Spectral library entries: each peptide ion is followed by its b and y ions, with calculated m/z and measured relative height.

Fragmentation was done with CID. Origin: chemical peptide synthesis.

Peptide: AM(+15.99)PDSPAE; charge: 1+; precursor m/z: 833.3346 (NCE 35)
316.133 : 8 b3
403.182 : 4 y4
518.209 : 17 y5
615.262 : 100 y6
686.281 : 8 b7

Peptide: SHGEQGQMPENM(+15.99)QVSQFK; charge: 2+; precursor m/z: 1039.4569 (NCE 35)
411.162 : 5 b4
422.240 : 2 y3
509.272 : 19 y4
539.221 : 6 b5
596.242 : 5 b6
608.340 : 5 y5
671.761 : 3 b12++
724.301 : 19 b7
736.399 : 6 y6
785.325 : 3 b14++
828.841 : 3 b15++
855.341 : 84 b8
883.434 : 6 y7
892.870 : 3 b16++
898.901 : 2 y15++
927.411 : 22 y16++
952.394 : 3 b9
966.404 : 12 b17++
995.941 : 5 y17++
997.477 : 12 y8
1081.437 : 9 b10
1126.520 : 3 y9
1195.480 : 5 b11
1223.573 : 100 y10
1342.515 : 3 b12
1354.613 : 25 y11
1470.574 : 3 b13
1482.672 : 3 y12
1539.693 : 12 y13
1569.642 : 11 b14
1656.674 : 3 b15
1667.752 : 3 y14
1784.733 : 2 b16
1853.816 : 6 y16

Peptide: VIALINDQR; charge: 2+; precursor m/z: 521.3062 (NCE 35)
175.119 : 2 y1
213.160 : 30 b2
284.197 : 28 b3
303.178 : 19 y2
397.281 : 32 b4
415.230 : 16 y7++
418.204 : 8 y3
471.772 : 5 y8++
510.365 : 26 b5
532.247 : 49 y4
624.408 : 4 b6
645.331 : 64 y5
739.435 : 13 b7
758.416 : 32 y6
829.453 : 100 y7
867.493 : 2 b8

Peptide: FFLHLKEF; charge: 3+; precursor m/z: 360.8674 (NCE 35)
166.086 : 4 y1
268.658 : 8 y4++
273.147 : 8 b4++
295.129 : 13 y2
337.187 : 17 y5++
393.729 : 100 y6++
423.224 : 3 y3
458.258 : 4 b7++
467.263 : 96 y7++
536.308 : 9 y4
545.287 : 2 b4
673.367 : 3 y5

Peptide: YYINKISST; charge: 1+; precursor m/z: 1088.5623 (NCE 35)
327.134 : 3 b2
440.218 : 4 b3
535.309 : 5 y5
554.261 : 7 b4
649.352 : 8 y6
682.356 : 20 b5
762.436 : 5 y7
795.440 : 100 b6
882.472 : 33 b7
969.504 : 36 b8

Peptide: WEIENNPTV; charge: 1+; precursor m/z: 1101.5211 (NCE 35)
316.187 : 3 y3
429.213 : 3 b3
430.230 : 9 y4
544.273 : 9 y5
558.256 : 3 b4
672.299 : 9 b5
673.315 : 12 y6
786.399 : 100 y7
883.394 : 7 b7
984.442 : 17 b8

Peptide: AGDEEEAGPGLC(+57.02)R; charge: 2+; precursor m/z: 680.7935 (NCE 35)
244.093 : 3 b3
330.168 : 2 y6++
335.150 : 21 y2
373.135 : 6 b4
448.234 : 5 y3
494.729 : 1 y9++
502.178 : 9 b5
505.255 : 4 y4
559.251 : 4 y10++
602.308 : 58 y5
616.764 : 6 y11++
631.221 : 20 b6
645.275 : 3 y12++
659.329 : 100 y6
702.258 : 30 b7
730.366 : 51 y7
759.279 : 25 b8
856.332 : 1 b9
859.409 : 29 y8
913.353 : 4 b10
988.452 : 17 y9
1026.438 : 19 b11
1117.494 : 2 y10
1186.468 : 8 b12

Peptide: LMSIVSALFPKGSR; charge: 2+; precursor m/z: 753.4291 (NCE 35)
245.132 : 4 b2
262.151 : 1 y2
319.172 : 3 y3
332.164 : 7 b3
402.740 : 2 y7++
438.259 : 7 y8++
445.248 : 4 b4
447.267 : 2 y4
481.775 : 8 y9++
531.309 : 9 y10++
544.320 : 73 y5
587.851 : 26 y11++
594.346 : 3 b11++
622.857 : 11 b12++
631.348 : 47 b6
666.373 : 12 b13++
691.389 : 71 y6
696.887 : 20 y13++
702.385 : 12 b7
804.473 : 56 y7
815.470 : 8 b8
875.510 : 28 y8
962.538 : 100 b9
1059.591 : 2 b10
1061.610 : 42 y10
1174.694 : 4 y11
1244.707 : 4 b12
1261.726 : 11 y12
1331.739 : 3 b13

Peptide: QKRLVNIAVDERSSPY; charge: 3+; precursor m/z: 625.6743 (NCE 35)
279.134 : 53 y2
366.166 : 5 y3
413.262 : 2 b3
427.188 : 10 y7++
453.198 : 79 y4
462.293 : 29 b8++
476.722 : 8 y8++
511.827 : 21 b9++
512.241 : 13 y9++
526.346 : 3 b4
568.783 : 2 y10++
569.341 : 20 b10++
609.299 : 9 y5
711.912 : 11 b12++
738.342 : 36 y6
739.457 : 14 b6
755.428 : 9 b13++
798.944 : 100 b14++
809.931 : 6 y14++
852.541 : 5 b7
853.369 : 78 y7
923.578 : 6 b8
952.437 : 77 y8
1023.474 : 33 y9
1136.558 : 1 y10
1137.674 : 2 b10